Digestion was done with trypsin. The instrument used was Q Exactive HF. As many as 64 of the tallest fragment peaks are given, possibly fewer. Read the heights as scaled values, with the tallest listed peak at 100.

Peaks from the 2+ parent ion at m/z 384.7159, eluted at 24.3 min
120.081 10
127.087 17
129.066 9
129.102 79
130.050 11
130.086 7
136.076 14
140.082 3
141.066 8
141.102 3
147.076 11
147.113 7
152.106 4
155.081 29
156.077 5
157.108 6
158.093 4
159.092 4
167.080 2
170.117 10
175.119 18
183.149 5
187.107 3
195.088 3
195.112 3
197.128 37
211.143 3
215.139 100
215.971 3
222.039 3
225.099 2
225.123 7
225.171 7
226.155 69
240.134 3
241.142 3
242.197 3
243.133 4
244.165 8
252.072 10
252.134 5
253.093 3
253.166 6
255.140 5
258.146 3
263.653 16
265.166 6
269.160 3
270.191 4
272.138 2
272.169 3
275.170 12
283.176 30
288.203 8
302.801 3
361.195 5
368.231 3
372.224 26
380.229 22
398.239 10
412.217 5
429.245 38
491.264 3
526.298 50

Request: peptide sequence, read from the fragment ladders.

The precursor, m/z 384.7159 with charge state 2+, has neutral mass 767.417 Da.

Reading the y ions from the C-terminus, with water plus a proton (19.018) as the start:
y1 147.076: +128.058 = Q
y2 275.170: +128.094 = K
y3 372.224: +97.054 = P
y4 429.245: +57.021 = G
y5 526.298: +97.053 = P
Last y ion to whole peptide (MH+): 242.13 = a gap (could be E + L/I, or K + N, in either order)

These singly charged ions give only part of the sequence: (242.13 Da)PGPKQ.

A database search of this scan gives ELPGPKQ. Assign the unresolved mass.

EL accounts for the 242.13 gap (calc. 242.127).
Peptide mass: 767.418 Da (calculated).

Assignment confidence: very high, 98%
Ions assigned:
y1-H2O 129.066
y1-NH3 130.050
y1 147.076
a2 215.139
b2-H2O 225.123
b2 243.133
internal PGP 252.134
y5-NH3++ 255.140
y2-NH3 258.146
y5++ 263.653
y2 275.170
internal GPK 283.176
y3 372.224
internal PGPK 380.229
y4-NH3 412.217
y4 429.245
y5 526.298